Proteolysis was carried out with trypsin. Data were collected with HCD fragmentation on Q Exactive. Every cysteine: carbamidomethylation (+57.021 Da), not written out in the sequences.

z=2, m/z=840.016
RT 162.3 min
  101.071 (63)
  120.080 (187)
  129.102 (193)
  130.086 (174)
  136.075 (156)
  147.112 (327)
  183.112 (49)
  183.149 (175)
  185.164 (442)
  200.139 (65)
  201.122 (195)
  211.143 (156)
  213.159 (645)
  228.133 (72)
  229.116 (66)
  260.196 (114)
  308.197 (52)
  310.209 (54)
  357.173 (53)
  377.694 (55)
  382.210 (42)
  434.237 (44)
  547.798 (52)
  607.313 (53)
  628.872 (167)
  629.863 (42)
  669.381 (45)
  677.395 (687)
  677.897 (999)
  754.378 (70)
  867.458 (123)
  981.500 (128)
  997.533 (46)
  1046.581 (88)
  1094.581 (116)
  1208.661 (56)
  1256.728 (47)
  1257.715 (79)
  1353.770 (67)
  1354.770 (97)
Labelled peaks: 101.07 [Q immonium], 120.08 [F immonium], 129.10 [y1-H2O], 130.09 [y1-NH3], 147.11 [y1], 183.15 [int IP-CO], 185.16 [a2], 200.14 [int IN-CO], 211.14 [int IP], 213.16 [b2], 228.13 [int IN], 260.20 [y2], 308.20 [int IPP], 310.21 [int VIP], 382.21 [int PLGN], 607.31 [int PPLGNQ], 628.87 [y11(2+)], 677.40 [y12(2+)], 677.90 [y12(2+) isotope], 1046.58 [y9], 1256.73 [y11], 1353.77 [y12], 1354.77 [y12 isotope]
Proposed peptide: LVIPPLGNQFINLIK
Confidence: probable
Elemental formula: C81H135N19O19; Calculated mass: 1678.0182 Da; Bonds covered: 6 of 14; Order not shown by the fragments: L1-V2, P5-L6, G7-L13